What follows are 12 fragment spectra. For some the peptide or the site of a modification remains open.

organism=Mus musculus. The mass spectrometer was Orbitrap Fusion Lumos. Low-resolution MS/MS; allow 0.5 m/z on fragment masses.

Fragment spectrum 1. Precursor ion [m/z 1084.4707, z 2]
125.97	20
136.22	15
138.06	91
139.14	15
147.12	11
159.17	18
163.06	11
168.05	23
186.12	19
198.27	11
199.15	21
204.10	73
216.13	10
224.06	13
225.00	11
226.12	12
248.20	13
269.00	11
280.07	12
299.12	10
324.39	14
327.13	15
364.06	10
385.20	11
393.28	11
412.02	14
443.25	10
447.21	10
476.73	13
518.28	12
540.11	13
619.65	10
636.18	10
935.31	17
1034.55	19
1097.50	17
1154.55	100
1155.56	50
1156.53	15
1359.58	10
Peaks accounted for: no ion series assigned
Best hit: no reliable match

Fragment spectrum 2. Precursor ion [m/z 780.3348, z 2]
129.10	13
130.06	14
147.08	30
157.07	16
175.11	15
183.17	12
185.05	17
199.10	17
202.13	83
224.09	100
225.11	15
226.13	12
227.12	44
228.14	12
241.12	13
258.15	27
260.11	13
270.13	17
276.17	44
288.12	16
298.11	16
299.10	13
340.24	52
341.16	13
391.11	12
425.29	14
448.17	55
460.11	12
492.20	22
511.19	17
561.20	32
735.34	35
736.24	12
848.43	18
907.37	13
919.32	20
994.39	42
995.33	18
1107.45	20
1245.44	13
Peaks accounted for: no ion series assigned
Best hit: unidentified

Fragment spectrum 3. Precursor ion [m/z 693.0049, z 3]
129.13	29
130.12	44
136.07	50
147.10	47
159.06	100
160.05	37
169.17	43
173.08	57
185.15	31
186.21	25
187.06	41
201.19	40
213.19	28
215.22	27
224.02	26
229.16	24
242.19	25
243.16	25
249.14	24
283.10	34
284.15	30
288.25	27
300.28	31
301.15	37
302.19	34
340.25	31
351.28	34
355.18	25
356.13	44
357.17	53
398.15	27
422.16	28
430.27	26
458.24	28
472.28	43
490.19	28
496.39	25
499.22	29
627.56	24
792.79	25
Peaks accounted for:
147.10	y1
301.15	y3
430.27	y4
201.19	b4^2+
458.24	b5
283.10	y3-H2O
499.22	y5-H3PO4
229.16	a2
129.13	y1-H2O or b2^2+
Best hit: KQSGGPQAM[+15.9949]KQPKPS[+79.9663]EGPK with an M+1 precursor
Confidence in the match: 0.95

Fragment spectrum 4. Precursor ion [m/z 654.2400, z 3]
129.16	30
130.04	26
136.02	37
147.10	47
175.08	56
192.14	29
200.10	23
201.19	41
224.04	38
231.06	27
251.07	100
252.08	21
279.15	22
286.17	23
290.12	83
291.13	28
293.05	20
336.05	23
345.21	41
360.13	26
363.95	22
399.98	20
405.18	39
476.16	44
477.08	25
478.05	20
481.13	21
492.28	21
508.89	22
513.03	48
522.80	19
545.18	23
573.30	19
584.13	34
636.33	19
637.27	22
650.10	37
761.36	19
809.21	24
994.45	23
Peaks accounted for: no ion series assigned
Best hit: no reliable match

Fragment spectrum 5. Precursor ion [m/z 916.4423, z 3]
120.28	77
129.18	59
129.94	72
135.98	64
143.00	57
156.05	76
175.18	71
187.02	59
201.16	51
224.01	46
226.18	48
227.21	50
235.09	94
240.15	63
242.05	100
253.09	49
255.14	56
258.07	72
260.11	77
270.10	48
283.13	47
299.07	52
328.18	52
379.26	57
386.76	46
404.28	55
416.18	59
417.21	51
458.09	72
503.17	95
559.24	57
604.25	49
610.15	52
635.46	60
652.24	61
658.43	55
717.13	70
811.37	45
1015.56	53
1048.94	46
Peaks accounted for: no ion series assigned
Best hit: not identified

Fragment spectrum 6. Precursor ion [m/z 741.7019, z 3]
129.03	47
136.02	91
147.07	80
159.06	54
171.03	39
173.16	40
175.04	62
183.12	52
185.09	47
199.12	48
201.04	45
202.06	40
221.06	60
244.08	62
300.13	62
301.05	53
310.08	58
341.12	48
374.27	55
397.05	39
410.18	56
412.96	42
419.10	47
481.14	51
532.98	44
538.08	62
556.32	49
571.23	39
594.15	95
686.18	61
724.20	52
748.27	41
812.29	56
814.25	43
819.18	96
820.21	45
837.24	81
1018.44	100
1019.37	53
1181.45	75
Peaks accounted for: no ion series assigned
Best hit: not identified

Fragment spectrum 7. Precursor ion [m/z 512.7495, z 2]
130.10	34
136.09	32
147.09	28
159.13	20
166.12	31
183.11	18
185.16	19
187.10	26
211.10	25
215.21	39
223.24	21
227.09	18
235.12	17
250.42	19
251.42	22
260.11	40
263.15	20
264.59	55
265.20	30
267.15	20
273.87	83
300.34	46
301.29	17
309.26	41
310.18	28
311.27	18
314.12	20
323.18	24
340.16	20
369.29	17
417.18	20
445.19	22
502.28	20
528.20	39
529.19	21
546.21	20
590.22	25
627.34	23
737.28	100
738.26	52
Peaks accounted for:
147.09	y1
260.11	y2
627.34	y5
300.34	b2
265.20	y5-H3PO4^2+
369.29	a3
314.12	y5^2+ or y6-H3PO4^2+
Best hit: WLPEGT[+79.9663]LK with an M+1 precursor
Confidence in the match: 0.95

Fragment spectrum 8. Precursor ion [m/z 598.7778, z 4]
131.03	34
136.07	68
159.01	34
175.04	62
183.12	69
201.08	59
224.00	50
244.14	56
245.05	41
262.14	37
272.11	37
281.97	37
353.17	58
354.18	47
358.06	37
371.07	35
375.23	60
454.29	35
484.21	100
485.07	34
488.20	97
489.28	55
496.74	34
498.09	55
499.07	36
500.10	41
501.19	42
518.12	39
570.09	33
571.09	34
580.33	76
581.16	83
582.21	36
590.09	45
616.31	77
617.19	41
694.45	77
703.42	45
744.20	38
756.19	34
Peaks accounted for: no ion series assigned
Best hit: no confident match

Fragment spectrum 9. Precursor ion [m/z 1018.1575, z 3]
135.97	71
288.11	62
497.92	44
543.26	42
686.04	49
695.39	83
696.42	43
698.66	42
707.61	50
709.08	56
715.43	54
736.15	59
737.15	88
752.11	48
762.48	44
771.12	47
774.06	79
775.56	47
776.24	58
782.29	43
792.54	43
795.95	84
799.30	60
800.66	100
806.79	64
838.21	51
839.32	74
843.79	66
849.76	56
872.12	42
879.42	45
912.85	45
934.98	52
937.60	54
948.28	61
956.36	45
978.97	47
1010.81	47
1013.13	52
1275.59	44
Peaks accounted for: no ion series assigned
Best hit: unidentified

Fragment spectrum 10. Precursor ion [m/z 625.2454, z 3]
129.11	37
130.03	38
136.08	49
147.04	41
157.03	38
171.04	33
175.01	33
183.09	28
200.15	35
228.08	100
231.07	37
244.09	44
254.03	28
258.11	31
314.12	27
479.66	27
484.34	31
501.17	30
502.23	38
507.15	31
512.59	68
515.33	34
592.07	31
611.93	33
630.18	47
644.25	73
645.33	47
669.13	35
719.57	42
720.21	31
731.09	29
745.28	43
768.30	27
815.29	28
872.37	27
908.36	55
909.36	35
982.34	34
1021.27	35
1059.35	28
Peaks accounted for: no ion series assigned
Best hit: not identified

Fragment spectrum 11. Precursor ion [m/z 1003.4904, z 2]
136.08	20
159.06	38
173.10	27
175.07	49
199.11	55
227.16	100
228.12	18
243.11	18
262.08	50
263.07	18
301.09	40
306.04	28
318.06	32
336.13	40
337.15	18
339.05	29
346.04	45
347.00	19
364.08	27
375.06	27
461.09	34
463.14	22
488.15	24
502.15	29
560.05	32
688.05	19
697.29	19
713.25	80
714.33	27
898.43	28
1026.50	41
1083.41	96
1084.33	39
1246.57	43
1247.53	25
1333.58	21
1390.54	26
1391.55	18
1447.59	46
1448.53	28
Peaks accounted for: no ion series assigned
Best hit: no peptide assigned

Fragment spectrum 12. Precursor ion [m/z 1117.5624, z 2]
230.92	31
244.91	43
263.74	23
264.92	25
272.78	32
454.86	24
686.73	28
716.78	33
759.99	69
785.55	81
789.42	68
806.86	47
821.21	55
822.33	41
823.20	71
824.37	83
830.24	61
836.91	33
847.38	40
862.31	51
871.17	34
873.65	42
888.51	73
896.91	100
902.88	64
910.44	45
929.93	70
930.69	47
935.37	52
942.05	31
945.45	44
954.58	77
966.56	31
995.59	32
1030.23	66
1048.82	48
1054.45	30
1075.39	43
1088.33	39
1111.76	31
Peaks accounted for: no ion series assigned
Best hit: none found